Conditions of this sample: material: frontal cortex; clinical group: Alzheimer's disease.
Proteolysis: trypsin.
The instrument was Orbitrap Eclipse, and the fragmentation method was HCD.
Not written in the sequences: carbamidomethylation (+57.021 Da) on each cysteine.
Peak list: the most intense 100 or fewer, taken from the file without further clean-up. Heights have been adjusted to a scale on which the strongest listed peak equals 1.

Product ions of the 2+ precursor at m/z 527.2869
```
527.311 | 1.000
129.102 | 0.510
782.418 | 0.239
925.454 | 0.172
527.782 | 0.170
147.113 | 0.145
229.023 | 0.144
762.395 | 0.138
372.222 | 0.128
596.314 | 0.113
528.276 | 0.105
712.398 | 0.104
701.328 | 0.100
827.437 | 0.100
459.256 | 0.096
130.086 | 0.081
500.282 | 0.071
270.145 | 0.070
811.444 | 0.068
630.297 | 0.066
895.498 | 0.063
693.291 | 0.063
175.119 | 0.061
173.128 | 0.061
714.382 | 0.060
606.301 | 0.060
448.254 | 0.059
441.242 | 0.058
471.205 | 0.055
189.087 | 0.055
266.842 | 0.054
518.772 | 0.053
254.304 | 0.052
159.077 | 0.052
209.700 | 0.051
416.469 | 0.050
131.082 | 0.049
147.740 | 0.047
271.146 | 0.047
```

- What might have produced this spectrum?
  ASISVHSPQK (prob. 99%)

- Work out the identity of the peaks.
  129.102	y1-H2O+
130.086	y1-NH3+
131.082	a2+
147.113	y1+
159.077	b2+
372.222	y3+
441.242	y4-H2O+
448.254	y8++
459.256	y4+
518.772	prec-NH3++
596.314	y5+
782.418	y7+
895.498	y8+